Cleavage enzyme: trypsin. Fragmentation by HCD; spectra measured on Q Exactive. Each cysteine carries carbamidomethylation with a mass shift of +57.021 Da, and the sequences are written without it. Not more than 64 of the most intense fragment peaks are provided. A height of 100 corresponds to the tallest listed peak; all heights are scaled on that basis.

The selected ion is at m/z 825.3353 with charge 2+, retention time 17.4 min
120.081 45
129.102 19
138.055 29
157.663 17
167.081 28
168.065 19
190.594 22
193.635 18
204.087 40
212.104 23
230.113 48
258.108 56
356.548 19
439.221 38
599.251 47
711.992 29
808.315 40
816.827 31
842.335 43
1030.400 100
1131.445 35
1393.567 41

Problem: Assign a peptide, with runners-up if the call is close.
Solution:
1. QEFNTGMDQCYEK [99%]

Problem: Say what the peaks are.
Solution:
mz,ion
120.081,imm. F
129.102,y1-H2O+
230.113,a2+
258.108,b2+
439.221,y3+
599.251,y4+
816.827,p-NH3++
842.335,y6+
1030.400,y8+
1131.445,y9+

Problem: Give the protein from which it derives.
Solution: Inactive GDSL esterase/lipase-like protein 23 (GLL23, Q8W4H8, Arabidopsis thaliana), residues 220 to 232; the same sequence is also encoded elsewhere (other genes: 2).

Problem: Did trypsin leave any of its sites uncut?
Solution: No missed cleavages.

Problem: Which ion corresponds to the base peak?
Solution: That's y8+ at m/z 1030.400, in other words the last 8 residues (GMDQCYEK), charge 1+.